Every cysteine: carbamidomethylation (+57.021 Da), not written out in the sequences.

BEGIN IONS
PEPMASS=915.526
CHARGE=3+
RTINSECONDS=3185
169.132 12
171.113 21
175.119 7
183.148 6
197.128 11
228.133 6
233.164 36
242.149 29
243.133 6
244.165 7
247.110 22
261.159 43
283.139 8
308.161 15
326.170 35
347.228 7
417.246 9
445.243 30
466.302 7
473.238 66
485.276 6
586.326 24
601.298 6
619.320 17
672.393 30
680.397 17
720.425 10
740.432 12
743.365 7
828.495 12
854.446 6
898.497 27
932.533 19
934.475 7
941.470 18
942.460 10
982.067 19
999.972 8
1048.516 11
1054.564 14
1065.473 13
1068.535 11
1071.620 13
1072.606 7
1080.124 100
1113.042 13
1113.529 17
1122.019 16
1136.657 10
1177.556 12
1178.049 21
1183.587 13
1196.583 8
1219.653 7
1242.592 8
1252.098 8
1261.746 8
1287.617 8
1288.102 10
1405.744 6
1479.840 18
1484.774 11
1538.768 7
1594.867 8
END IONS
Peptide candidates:
1) [-17.0265]-QTIFLPVVGLVDPDKLKPGDLVGVNK (90%)
Mods: cyclisation to pyroglutamate on the N-terminus; Chemical formula: C128H210N30O36; Bonds covered: 10 of 25; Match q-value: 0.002
Peaks accounted for: 169.132: int PV-CO | 171.113: int GL | 197.128: int PV | 261.159: y2 | 308.161: b3-H2O | 326.170: b3 | 417.246: y4 | 445.243: a4 | 466.302: int PVVGL | 473.238: b4 | 586.326: b5 | 740.432: y14²⁺ | 898.497: y9 | 932.533: y18²⁺ | 982.067: y19²⁺ | 1071.620: y21-NH3²⁺ | 1080.124: y21²⁺ | 1136.657: y22²⁺ | 1479.840: y14 | 1594.867: y15
Further peaks fit a co-eluting peptide: LFIQIMDTEDVDKFDFDPLDVTK, charge 3, m/z 915.45; its peaks: 347.228: y3 | 672.393: y6 | 1196.583: y10 | 1538.768: y13

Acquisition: Species sampled: Nicotiana benthamiana. Conditions of this sample: material: leaf; treatment: AZD-8055 (TOR inhibitor); dose: 10 µM. Digestion of the proteins employed trypsin. The instrument in this experiment was Q Exactive; ions were fragmented by HCD.